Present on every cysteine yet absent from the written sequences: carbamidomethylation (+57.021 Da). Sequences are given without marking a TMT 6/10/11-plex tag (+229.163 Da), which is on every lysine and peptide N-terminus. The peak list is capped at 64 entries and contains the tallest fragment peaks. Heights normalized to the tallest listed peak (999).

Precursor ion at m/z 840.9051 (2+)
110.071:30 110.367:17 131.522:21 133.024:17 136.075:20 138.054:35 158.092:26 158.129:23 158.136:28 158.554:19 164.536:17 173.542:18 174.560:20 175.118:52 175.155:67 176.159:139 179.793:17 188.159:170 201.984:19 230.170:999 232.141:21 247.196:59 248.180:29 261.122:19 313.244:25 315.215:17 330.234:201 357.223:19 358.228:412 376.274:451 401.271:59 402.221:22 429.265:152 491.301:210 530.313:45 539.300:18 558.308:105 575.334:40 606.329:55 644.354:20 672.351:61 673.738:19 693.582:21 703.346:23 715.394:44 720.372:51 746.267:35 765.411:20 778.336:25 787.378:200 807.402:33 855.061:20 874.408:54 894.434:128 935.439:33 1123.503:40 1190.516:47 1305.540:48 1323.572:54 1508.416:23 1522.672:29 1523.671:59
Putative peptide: QAENDSSNDDK
Assignment confidence: 0.99
Alternatives: none found
Modifications: only the fixed ones; Elemental formula: C61[13C]8H111N17[15N]2O29; Bonds covered: 10 of 10; Protein: Serrate RNA effector molecule homolog (SRRT, Q9BXP5); Taxon: Homo sapiens; Observed mass: 1679.796 Da
Peaks accounted for: 376.274: y1; 491.301: y2; 606.329: y3; 720.372: y4; 807.402: y5; 894.434: y6; 1123.503: y8; 1323.572: y10; 358.228: b1; 429.265: b2; 558.308: b3; 672.351: b4; 787.378: b5; 874.408: b6; 1190.516: b9; 1305.540: b10; 703.346: y4-NH3; 330.234: a1; 401.271: a2; 530.313: a3; 644.354: a4; 230.170: cleaved tag

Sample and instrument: The sample comes from Homo sapiens. Conditions of this sample: strain: KKU-213; material: biliary tract cancer cells; extract: whole proteome. Digestion of the proteins employed trypsin. The experiment used Q Exactive as its mass spectrometer.